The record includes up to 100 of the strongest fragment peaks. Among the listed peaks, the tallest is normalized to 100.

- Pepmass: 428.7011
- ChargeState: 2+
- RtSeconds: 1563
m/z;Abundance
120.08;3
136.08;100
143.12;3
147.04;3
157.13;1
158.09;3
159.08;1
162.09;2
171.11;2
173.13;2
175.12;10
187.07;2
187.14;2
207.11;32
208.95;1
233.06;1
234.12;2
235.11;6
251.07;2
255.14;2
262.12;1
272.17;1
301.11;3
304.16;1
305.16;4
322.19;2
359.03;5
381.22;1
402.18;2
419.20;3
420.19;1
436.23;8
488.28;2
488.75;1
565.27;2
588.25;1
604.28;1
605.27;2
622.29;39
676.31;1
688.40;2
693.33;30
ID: YAGENFR, 99%
Chemical formula: C38H53N11O12 | Precursor error: +0.2 ppm | Explained intensity: 87% | Backbone bonds with an ion: 6 of 6 | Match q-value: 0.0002 | Protein: phosphopyruvate hydratase (PTSG_04680, F2U843) | Precursor neutral mass: 855.388 Da
Ions assigned: immonium F (120.08) | immonium Y (136.08) | y1-NH3 (158.09) | int GE-CO (159.08) | y1 (175.12) | int GE (187.07) | a2 (207.11) | int NF-CO (234.12) | b2 (235.11) | int NF (262.12) | int GEN (301.11) | y2-NH3 (305.16) | y2 (322.19) | y3-NH3 (419.20) | prec-NH3++ (420.19) | y3 (436.23) | y4 (565.27) | y5-H2O (604.28) | y5-NH3 (605.27) | y5 (622.29) | y6-NH3 (676.31) | y6 (693.33)

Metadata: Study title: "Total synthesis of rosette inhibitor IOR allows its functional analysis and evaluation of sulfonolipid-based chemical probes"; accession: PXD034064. Digest: trypsin.